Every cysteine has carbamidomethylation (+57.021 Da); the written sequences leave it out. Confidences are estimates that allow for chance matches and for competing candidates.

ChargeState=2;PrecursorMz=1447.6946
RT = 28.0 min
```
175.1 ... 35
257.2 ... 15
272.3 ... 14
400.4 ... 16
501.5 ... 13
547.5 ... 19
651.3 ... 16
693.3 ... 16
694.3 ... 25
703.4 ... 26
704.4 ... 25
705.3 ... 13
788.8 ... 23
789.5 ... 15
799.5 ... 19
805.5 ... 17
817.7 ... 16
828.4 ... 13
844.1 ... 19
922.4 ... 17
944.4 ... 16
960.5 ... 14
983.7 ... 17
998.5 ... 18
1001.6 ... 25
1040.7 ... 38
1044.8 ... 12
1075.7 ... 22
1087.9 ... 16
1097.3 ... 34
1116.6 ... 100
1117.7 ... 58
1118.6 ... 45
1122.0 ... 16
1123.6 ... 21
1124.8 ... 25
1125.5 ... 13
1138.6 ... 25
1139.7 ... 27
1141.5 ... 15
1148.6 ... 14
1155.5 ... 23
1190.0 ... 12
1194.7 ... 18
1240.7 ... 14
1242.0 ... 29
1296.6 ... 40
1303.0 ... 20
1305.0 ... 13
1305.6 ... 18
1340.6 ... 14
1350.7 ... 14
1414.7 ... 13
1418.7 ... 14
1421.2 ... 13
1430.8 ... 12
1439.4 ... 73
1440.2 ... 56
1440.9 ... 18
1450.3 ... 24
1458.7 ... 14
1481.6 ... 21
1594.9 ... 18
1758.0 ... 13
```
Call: SQAETGEIKGHYLNATAGTCEEMIKR [possible, 50%]; else SQAETGEIKGHYLNATAGTCEEMLKR [possible, 50%]
The sequence fits with Ile and with Leu.
Fragment annotation for the first candidate: {"175.1": "y1+ +R", "547.5": "y4+ +MIK", "805.5": "y6+ +EE", "1123.6": "y9+ +GTC", "1194.7": "y10+ +A", "1305.0": "y23++", "703.4": "b7+", "1001.6": "b10+ +IKG", "1138.6": "b11+ +H", "1414.7": "b13+ +YL", "1296.6": "b24++", "799.5": "b8-NH3+"}

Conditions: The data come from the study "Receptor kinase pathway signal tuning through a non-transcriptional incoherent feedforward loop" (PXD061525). Sample source (organism): Arabidopsis thaliana. Sample details: treatment: mock; material: seedlings; time: 2 h treatment; extract: anti-GFP immunoprecipitate, MAKR5 gel band 60-100 kDa. Digest: trypsin. Instrument for these spectra: Orbitrap Fusion. Fragment m/z values are accurate only to about 0.5.